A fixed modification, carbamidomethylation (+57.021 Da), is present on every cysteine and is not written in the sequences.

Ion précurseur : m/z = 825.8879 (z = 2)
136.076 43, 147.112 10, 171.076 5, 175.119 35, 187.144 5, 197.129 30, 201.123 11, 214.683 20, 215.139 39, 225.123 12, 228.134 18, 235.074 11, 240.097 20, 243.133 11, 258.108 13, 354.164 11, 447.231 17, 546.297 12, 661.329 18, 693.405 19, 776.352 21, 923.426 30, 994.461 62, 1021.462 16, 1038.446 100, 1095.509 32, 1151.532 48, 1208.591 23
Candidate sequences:
- ELEQIDFDDVAGSGR [99%]
Chemical formula: C69H107N19O28; Theoretical neutral mass: 1649.7533 Da; Error: +4.8 ppm; Explained intensity: 59%; Cleavages seen: 9 of 14; Residues whose order the peaks leave open: E1-L2, E3-Q4, A11-G14
Ion assignments: 175.12 -> y1 | 215.14 -> a2 | 225.12 -> b2-18 | 228.13 -> internal-VAG | 240.10 -> internal-EQ-18 | 243.13 -> b2 | 258.11 -> internal-EQ | 354.16 -> b3-18 | 447.23 -> y5 | 546.30 -> y6 | 661.33 -> y7 | 776.35 -> y8 | 923.43 -> y9 | 1038.45 -> y10 | 1151.53 -> y11

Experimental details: Proteolysis: trypsin. The mass spectrometer was Q Exactive.